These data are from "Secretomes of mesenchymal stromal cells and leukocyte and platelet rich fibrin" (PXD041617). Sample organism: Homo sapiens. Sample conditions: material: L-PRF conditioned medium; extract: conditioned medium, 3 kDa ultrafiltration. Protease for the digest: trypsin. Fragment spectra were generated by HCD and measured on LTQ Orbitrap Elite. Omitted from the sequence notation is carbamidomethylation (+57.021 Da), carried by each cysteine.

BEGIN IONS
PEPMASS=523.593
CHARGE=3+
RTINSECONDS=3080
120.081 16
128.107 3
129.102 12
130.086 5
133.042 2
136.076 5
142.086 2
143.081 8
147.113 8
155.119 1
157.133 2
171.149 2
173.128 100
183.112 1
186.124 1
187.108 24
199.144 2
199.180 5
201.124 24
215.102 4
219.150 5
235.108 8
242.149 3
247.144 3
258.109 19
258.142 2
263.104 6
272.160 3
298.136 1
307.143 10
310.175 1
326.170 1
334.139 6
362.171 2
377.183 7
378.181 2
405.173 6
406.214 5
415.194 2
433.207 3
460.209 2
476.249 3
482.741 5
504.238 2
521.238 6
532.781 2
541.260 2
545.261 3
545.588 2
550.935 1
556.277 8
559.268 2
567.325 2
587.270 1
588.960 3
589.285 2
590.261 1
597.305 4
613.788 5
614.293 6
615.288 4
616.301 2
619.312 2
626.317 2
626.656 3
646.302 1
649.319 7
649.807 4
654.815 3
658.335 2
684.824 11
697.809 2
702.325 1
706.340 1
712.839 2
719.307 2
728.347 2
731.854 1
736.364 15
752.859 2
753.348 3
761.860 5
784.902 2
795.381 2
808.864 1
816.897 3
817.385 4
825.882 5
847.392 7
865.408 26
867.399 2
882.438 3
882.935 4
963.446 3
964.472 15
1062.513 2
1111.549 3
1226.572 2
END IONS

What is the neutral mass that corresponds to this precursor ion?
First m/z − 1.00728, then × 3: 1567.757 Da.

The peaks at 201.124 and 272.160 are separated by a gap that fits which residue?
The interval measures 71.036 and matches alanine (A), residue mass 71.037.

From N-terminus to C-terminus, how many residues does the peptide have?
Residue count: 14.

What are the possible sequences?
SLAADFVESKDVCK
Probability correct: 0.99

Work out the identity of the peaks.
173.13 = a2, 865.41 = y7, 201.12 = b2, 187.11 = int DV-CO, 258.11 = int AAD, 120.08 = imm(F), 736.36 = y6, 964.47 = y8, 129.10 = y1-H2O, 684.82 = y12++, 307.14 = y2, 235.11 = int DF-CO, 556.28 = y9++, 147.11 = y1, 143.08 = int AA, 847.39 = y7-H2O, 334.14 = int ADF, 614.29 = y10++ iso1, 263.10 = int DF, 521.24 = y4, 405.17 = int AADF, 130.09 = y1-NH3, 482.74 = y8++, 406.21 = y3, 613.79 = y10++, 219.15 = int FV-CO, 215.10 = int DV, 1111.55 = y9, 247.14 = int FV, 272.16 = b3, 433.21 = y7++, 1226.57 = y10, 133.04 = imm(C(cam)), 362.17 = int DFV, 183.11 = b2-H2O

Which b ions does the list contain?
b2 and b3.